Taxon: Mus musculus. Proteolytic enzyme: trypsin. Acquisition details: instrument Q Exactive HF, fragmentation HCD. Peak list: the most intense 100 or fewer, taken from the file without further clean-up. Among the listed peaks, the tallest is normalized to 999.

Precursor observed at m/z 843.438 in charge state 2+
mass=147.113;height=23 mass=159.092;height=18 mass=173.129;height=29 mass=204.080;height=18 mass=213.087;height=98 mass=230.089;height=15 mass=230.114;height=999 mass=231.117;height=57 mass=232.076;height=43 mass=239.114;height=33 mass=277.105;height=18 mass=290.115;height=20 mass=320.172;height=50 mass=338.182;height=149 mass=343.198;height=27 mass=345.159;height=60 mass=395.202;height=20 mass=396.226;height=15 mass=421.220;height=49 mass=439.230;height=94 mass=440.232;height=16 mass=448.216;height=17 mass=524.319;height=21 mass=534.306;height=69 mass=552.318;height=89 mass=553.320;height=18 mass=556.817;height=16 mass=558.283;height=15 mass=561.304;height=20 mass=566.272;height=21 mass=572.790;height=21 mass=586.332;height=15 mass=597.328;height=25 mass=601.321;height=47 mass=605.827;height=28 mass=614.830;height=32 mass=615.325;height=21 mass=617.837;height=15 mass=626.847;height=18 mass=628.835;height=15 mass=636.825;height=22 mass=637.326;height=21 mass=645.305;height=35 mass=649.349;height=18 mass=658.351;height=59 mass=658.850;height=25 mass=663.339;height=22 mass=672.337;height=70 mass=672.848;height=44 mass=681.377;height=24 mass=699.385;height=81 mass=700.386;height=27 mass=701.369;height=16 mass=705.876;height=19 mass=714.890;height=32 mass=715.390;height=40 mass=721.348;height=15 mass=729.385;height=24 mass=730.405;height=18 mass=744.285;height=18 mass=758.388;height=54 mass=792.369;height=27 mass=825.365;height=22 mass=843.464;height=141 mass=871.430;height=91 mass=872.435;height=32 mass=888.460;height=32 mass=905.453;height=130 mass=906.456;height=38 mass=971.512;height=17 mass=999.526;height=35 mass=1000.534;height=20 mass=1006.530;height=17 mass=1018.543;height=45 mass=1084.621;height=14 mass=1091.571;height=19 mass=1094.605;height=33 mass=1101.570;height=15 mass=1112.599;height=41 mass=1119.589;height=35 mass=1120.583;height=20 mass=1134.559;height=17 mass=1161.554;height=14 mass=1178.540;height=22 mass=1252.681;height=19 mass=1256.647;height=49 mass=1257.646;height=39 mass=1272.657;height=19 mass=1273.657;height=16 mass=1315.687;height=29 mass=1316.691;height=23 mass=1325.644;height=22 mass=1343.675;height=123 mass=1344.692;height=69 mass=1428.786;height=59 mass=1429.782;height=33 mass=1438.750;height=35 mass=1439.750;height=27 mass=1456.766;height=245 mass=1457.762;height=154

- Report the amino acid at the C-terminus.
  It is asparagine (N).

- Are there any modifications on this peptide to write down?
  Yes, the peptide carries carbamidomethylation on C11.

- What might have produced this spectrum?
  SLHTLFGDKLC(cam)AIPN
Est. probability: 0.99

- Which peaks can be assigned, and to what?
  230.11 y2, 1456.77 b13, 1457.76 b13 iso1, 338.18 b3, 1343.68 b12, 213.09 y2-17, 439.23 b4, 871.43 b8, 552.32 b5, 699.39 b6, 672.34 b12(2+), 534.31 b5-18, 345.16 int. LC(cam)A, 231.12 y2 iso1, 320.17 b3-18, 421.22 b4-18, 232.08 int. C(cam)A, 1112.60 b10, 1438.75 b13-18, 999.53 b9, 1094.61 b10-18, 239.11 int. HT, 872.44 b8 iso1, 1315.69 a12, 173.13 a2, 1439.75 b13-18 iso1, 700.39 b6 iso1, 343.20 y3, 681.38 b6-18, 1316.69 a12 iso1, 636.83 b11(2+), 663.34 b12-18(2+), 637.33 b11(2+) iso1, 524.32 a5, 1000.53 b9 iso1, 1272.66 b11, 204.08 int. C(cam)A-28, 553.32 b5 iso1, 1134.56 y10, 448.22 int. FGDK, 440.23 b4 iso1, 1273.66 b11 iso1, 556.82 b10(2+), 396.23 y4-18, 1084.62 a10

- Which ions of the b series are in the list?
  b3, b4, b5, b6, b8, b9, b10, b11, b12 and b13.

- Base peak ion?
  It is y2 at m/z 230.114: the last 2 residues (PN), charge 1+.